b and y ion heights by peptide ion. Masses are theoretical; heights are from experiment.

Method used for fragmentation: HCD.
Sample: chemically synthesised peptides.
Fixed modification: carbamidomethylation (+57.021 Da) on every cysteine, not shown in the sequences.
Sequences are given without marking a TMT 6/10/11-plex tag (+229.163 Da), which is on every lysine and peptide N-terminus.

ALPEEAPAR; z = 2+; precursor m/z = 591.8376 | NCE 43
[175.12:54] (y1)
[246.16:2] (y2)
[301.21:100] (b1)
[343.21:22] (y3)
[385.20:3] (y7^2+)
[414.25:51] (y4)
[414.29:66] (b2)
[511.34:2] (b3)
[543.29:26] (y5)
[640.39:28] (b4)
[672.33:6] (y6)
[840.47:17] (b6)
[882.47:13] (y8)

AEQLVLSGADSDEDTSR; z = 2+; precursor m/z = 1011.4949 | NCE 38
[175.12:38] (y1)
[262.15:12] (y2)
[301.21:34] (b1)
[363.20:76] (y3)
[430.25:63] (b2)
[478.23:15] (y4)
[558.31:100] (b3)
[607.27:38] (y5)
[671.39:67] (b4)
[722.30:4] (y6)
[770.46:39] (b5)
[809.33:39] (y7)
[883.55:11] (b6)
[924.35:3] (y8)
[970.58:3] (b7)
[995.39:2] (y9)
[1027.60:2] (b8)
[1052.41:5] (y10)
[1139.44:10] (y11)
[1213.66:2] (b10)
[1252.53:10] (y12)
[1351.60:6] (y13)
[1464.68:4] (y14)
[1592.74:2] (y15)
[1721.78:2] (y16)
[1847.87:2] (b16)

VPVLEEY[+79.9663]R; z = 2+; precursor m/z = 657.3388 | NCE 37
[175.12:15] (y1)
[329.24:100] (b1)
[418.15:34] (y2)
[426.29:3] (b2)
[493.22:3] (y7^2+)
[525.36:12] (b3)
[547.19:11] (y3)
[638.44:9] (b4)
[676.23:3] (y4)
[767.49:9] (b5)
[789.32:11] (y5)
[888.39:4] (y6)
[896.53:9] (b6)
[985.44:91] (y7)
[1139.56:3] (b7)